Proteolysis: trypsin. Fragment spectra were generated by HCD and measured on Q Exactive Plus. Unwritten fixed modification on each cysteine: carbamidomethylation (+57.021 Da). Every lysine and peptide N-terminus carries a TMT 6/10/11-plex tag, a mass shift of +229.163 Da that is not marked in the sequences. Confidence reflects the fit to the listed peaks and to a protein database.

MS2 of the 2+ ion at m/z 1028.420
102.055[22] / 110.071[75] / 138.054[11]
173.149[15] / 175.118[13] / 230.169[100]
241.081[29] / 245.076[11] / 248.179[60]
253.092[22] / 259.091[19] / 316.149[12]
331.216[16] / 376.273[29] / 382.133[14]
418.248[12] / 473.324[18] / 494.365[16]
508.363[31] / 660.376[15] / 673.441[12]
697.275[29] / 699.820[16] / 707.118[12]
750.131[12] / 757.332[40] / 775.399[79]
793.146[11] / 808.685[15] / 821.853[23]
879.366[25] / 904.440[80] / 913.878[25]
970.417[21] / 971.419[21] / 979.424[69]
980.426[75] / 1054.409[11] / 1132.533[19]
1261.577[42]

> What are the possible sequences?
#1 TSLEDEPMEHDEDS[+79.9663]L 0.99

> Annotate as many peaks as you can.
102.055 immonium E, 110.071 immonium H, 230.169 cleaved tag, 245.076 internal ED, 253.092 internal HD, 316.149 y3-H3PO4+, 331.216 b1+, 382.133 internal EHD, 418.248 b2+, 660.376 b4+, 697.275 y6-H3PO4+, 699.820 b10++, 757.332 b11++, 775.399 b5+, 821.853 b12++, 879.366 b13++, 904.440 b6+, 913.878 b14-H3PO4++, 979.424 precursor-H3PO4++, 1054.409 y9-H3PO4+, 1132.533 b8+, 1261.577 b9+

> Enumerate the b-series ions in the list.
b1, b2, b4, b5, b6, b8, b9, b10, b11, b12 and b13.

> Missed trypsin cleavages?
Zero missed sites.

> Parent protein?
Histone deacetylase 7 isoform X1 (hdac7a, A0AC58INC6), residues 972 to 986.

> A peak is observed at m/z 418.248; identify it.
mz=418.248; ion=b2+; description=the first 2 residues (TS), charge 1+